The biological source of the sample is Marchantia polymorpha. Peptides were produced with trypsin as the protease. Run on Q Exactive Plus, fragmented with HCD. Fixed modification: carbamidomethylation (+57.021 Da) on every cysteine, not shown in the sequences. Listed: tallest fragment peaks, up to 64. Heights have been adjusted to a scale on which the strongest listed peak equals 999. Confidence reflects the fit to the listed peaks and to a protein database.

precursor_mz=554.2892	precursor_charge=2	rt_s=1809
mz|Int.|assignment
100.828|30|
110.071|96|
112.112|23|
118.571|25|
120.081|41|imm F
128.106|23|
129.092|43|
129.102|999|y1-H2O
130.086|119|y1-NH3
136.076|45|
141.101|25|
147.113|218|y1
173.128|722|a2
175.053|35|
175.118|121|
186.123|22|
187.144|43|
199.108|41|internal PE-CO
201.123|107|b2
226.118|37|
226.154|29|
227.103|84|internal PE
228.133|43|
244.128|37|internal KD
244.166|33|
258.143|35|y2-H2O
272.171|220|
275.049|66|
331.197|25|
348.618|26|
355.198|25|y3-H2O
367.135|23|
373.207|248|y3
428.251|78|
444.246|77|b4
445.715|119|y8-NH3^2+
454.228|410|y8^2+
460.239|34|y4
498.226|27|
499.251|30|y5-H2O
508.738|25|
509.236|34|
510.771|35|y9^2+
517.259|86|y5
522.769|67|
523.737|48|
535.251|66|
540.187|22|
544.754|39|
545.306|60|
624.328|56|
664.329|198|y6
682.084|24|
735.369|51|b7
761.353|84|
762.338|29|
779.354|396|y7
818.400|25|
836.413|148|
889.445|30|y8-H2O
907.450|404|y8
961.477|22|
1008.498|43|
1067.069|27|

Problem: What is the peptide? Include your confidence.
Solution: SIKDFGSPEK
Probability correct: 99%

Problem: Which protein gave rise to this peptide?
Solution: 23 kDa subunit of oxygen evolving system of photosystem II (AXG93_509s1070, A0A176WBP4), residues 167 to 176.

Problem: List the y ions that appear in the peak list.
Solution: y1, y3, y4, y5, y6, y7, y8 and y9.